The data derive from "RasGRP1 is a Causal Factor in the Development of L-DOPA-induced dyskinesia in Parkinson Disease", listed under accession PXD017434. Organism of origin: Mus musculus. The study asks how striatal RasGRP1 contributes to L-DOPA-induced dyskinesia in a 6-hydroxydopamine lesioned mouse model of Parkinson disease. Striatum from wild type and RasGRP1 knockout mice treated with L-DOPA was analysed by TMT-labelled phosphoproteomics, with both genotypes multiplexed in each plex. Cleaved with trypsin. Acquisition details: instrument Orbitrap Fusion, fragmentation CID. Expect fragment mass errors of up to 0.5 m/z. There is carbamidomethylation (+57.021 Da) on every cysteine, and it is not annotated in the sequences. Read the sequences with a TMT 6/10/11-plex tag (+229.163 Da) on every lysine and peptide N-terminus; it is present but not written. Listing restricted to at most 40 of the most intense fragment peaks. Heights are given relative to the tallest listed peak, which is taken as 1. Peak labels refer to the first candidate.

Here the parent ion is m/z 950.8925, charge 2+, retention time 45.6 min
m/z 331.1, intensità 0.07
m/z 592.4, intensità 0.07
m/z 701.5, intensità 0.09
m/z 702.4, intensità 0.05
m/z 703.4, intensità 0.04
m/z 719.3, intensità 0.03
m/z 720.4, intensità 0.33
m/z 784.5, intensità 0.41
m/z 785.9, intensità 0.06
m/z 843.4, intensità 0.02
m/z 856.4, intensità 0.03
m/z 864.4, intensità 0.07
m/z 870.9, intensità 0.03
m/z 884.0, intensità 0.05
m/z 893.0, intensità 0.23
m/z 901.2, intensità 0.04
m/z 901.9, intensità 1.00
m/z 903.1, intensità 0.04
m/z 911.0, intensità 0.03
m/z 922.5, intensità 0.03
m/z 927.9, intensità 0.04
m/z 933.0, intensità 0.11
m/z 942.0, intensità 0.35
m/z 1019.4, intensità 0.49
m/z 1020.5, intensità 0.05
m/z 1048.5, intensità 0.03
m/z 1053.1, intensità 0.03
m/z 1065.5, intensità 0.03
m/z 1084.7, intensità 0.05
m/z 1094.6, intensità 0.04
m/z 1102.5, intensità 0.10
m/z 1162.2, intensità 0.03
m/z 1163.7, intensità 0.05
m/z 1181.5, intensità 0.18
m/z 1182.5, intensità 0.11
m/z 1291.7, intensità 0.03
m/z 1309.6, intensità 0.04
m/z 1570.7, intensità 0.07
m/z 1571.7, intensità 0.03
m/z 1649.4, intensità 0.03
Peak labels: 592.4 (y4+) | 720.4 (y5+) | 922.5 (y7+) | 1019.4 (y8+) | 1570.7 (y13+) | 785.9 (y13++) | 701.5 (b5+) | 1181.5 (b9+) | 1309.6 (b10+) | 1102.5 (y9-H3PO4+) | 784.5 (b6-H3PO4+) | 864.4 (b6-H2O+) | 1048.5 (b8-H2O+) | 1163.7 (b9-H2O+) | 1291.7 (b10-H2O+) | 901.9 (prec-H3PO4++) | 942.0 (prec-H2O++) | 1020.5 (y8+ iso1) | 1182.5 (b9+ iso1) | 1571.7 (y13+ iso1)
Putative IDs: {"TPGTDT(ph)PSDQPCCR": "good, 90%"}
Mods: phosphorylation on T6 | Protein: SH3-domain GRB2-like 3 (Sh3gl3, A0A0R4J0B8) | Protein positions: 278-291 | Organism: Mus musculus | Neutral mass: 1899.770 Da